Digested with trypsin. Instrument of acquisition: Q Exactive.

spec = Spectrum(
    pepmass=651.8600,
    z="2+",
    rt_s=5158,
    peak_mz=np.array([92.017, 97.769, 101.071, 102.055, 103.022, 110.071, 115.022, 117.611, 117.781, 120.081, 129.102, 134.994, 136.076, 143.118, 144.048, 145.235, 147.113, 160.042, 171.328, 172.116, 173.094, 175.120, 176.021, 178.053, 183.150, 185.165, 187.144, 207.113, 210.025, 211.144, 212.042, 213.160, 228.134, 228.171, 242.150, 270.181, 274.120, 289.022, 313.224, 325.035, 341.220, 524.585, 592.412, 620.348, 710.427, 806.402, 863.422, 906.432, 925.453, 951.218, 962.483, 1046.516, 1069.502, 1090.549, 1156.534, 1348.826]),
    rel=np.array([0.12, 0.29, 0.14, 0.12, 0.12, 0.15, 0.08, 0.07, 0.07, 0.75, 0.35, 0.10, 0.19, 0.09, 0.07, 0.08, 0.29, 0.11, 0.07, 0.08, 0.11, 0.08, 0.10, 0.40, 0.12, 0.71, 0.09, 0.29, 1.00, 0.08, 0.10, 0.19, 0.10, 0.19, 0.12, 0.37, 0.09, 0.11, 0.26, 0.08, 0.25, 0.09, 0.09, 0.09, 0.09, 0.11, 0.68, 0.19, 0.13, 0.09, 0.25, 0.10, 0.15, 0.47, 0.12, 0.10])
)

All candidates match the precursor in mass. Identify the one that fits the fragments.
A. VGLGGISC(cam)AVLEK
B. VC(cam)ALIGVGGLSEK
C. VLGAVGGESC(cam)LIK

Final answer: C, VLGAVGGESC(cam)LIK.

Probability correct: 99%
Peak labels:
102.055 immonium E
129.102 y1-H2O
147.113 y1
185.165 a2
213.160 b2
228.134 internal GAV
242.150 internal LGA
270.181 b3
313.224 a4
341.220 b4
620.348 y5
806.402 y7
863.422 y8
962.483 y9
1090.549 y11